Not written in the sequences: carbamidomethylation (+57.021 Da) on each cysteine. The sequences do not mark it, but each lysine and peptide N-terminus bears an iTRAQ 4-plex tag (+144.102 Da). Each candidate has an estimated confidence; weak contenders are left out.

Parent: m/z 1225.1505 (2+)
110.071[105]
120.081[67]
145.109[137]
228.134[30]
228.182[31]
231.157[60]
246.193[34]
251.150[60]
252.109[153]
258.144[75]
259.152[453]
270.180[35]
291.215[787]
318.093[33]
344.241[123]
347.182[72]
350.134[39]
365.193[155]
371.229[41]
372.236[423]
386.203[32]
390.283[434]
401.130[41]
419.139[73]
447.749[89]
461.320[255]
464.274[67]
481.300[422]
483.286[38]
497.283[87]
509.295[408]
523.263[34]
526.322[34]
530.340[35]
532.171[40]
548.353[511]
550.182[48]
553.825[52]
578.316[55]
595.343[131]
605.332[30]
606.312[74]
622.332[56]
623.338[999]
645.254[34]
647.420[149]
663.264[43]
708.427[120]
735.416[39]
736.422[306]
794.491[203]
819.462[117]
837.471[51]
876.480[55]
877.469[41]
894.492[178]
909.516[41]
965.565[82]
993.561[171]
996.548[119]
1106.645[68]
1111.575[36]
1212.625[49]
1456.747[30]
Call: NLHNITGVLMTDSDFVSAVK
Posterior probability: 99%
PTMs: only the fixed ones; Molecular formula: C102[13C]6H177N27[15N]2O33S; Bond coverage: 19 of 19; Precursor neutral mass: 2448.286 Da
Assigned peaks: 110.071 (immonium H) | 120.081 (immonium F) | 145.109 (whole tag) | 228.134 (internal NI) | 231.157 (a1+) | 251.150 (internal LH) | 252.109 (internal HN) | 258.144 (internal TGV) | 259.152 (b1+) | 270.180 (internal GVL) | 291.215 (y1+) | 318.093 (internal DSD) | 344.241 (a2+) | 350.134 (internal SDF) | 365.193 (internal LHN) | 371.229 (internal ITGV) | 372.236 (b2+) | 386.203 (internal NITG) | 390.283 (y2+) | 419.139 (internal TDSD) | 461.320 (y3+) | 481.300 (a3+) | 509.295 (b3+) | 530.340 (y4-H2O+) | 548.353 (y4+) | 595.343 (a4+) | 605.332 (b4-H2O+) | 606.312 (b4-NH3+) | 623.338 (b4+) | 647.420 (y5+) | 708.427 (a5+) | 736.422 (b5+) | 794.491 (y6+) | 819.462 (b6-H2O+) | 837.471 (b6+) | 876.480 (b7-H2O+) | 877.469 (b7-NH3+) | 894.492 (b7+) | 909.516 (y7+) | 965.565 (a8+) | 993.561 (b8+) | 996.548 (y8+) | 1106.645 (b9+) | 1111.575 (y9+) | 1212.625 (y10+) | 1456.747 (y12+)

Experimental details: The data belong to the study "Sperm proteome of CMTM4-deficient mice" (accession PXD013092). Organism(s): Mus musculus. Digestion was done with trypsin. Measured on Q Exactive.